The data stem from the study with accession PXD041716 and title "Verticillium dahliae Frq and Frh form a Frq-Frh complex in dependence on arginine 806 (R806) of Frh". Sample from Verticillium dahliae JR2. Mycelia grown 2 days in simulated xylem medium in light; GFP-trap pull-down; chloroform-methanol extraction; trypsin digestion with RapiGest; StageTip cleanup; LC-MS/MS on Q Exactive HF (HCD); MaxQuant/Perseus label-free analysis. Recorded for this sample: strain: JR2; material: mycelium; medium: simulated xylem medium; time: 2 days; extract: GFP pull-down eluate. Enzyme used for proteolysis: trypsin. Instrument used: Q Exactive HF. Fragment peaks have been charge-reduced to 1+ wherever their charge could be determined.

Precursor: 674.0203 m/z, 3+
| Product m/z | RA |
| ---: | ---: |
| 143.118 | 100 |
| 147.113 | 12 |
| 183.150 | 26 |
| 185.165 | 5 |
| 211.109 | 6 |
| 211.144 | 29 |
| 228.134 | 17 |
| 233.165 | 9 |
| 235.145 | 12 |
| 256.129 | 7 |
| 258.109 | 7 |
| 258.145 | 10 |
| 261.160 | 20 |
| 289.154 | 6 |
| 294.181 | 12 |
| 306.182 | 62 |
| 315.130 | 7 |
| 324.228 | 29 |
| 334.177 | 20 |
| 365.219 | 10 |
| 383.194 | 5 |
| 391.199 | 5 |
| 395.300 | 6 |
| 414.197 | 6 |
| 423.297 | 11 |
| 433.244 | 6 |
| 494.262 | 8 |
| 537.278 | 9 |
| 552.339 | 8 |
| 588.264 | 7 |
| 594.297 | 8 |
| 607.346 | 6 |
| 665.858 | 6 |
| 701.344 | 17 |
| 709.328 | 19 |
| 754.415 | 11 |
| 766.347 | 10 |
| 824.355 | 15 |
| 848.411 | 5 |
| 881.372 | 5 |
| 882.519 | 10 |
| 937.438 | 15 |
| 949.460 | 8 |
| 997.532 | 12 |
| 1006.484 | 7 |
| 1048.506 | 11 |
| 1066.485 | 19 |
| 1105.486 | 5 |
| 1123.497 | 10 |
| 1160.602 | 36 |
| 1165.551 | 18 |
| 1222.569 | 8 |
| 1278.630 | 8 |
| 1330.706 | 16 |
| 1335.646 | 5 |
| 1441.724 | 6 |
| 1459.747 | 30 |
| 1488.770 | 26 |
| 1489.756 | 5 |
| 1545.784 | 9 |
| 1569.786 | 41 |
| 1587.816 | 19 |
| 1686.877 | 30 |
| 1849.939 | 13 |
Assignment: (+57.02)-IYVQEGIYDKFLEAFK
Reliability: 0.80
Measured neutral mass: 2019.039 Da
Annotated peaks: a1 at 143.118; a2 at 306.182; y13-H2O at 1569.786; y9 at 1160.602; y12 at 1459.747; y14 at 1686.877; internal FL at 261.160; b2 at 334.177; y13 at 1587.816; internal VQ at 228.134; y11 at 1330.706; y15 at 1849.939; y2 at 294.181; y8 at 997.532; y1 at 147.113; y6 at 754.415; y3 at 365.219; internal FL-CO at 233.165; y4 at 494.262; internal QEG at 315.130; b8-NH3 at 1006.484; internal QE at 258.109; y11(2+) at 665.858; y5 at 607.346; b3 at 433.244; internal VQEG at 414.197; internal YVQ at 391.199